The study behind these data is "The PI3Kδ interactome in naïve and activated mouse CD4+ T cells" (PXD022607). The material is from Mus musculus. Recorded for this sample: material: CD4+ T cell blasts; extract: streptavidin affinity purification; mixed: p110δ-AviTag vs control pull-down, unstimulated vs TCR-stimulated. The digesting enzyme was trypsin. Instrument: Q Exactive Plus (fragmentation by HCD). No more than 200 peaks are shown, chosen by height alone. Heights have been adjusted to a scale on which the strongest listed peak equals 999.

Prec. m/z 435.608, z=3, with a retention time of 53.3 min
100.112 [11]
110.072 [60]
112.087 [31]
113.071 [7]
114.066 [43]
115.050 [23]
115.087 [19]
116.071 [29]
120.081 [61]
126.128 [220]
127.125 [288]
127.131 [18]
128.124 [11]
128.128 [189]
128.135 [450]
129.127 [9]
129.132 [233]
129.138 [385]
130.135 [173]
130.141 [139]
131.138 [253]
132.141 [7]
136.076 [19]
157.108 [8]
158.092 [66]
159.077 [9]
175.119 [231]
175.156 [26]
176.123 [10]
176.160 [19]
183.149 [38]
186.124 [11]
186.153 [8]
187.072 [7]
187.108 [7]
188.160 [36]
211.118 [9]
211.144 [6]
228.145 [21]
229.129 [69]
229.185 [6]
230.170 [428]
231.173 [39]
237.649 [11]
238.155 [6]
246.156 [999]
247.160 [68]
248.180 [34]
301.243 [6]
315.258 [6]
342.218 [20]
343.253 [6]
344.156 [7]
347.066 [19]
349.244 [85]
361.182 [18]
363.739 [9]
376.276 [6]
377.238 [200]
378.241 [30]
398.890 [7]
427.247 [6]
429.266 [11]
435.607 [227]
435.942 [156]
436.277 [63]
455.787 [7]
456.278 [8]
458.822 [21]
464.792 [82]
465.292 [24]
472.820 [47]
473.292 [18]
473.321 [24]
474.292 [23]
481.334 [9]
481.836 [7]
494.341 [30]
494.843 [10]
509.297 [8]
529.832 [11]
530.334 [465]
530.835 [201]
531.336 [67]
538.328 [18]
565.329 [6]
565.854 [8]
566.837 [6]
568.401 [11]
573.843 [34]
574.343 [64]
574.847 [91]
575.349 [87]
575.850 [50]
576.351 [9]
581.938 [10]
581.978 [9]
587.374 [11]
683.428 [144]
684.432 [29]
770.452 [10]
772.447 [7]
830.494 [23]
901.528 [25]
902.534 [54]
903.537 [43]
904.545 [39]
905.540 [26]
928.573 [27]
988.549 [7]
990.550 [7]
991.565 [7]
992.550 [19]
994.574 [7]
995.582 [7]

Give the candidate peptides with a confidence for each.
(tmt)-FPIK(tmt)DAR
Est. probability: 99%
Next best: none

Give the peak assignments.
ion	m/z
Imm-R-NH3	112.087
Imm-F	120.081
reporter ion	126.128
reporter ion	127.125
reporter ion	127.131
reporter ion	128.124
reporter ion	128.128
reporter ion	128.135
reporter ion	129.127
reporter ion	129.132
reporter ion	129.138
reporter ion	130.135
reporter ion	130.141
reporter ion	131.138
reporter ion isotope	132.141
y1-H2O	157.108
y1-NH3	158.092
internal DA-CO	159.077
y1	175.119
y1 isotope	176.123
internal PI-CO	183.149
internal DA	187.072
internal PI	211.144
y2-H2O	228.145
y2-NH3	229.129
intact tag	230.170
intact tag isotope	231.173
y2	246.156
y2 isotope	247.160
y3-NH3	344.156
a1	349.244
y3	361.182
b1	377.238
b1 isotope	378.241
prec 3+	435.607
prec 3+ isotope	435.942
prec 3+ 2nd isotope	436.277
y6-H2O 2+	455.787
b2-H2O	456.278
y6 2+	464.792
y6 2+ isotope	465.292
b4 2+	472.820
internal K(tmt)D	473.292
b4 2+ isotope	473.321
b2	474.292
b5 2+	530.334
b5 2+ isotope	530.835
b5 2+ 2nd isotope	531.336
b6 2+	565.854
internal PIK(tmt)	568.401
b3	587.374
internal PIK(tmt)D	683.428
internal PIK(tmt)D isotope	684.432
y6	928.573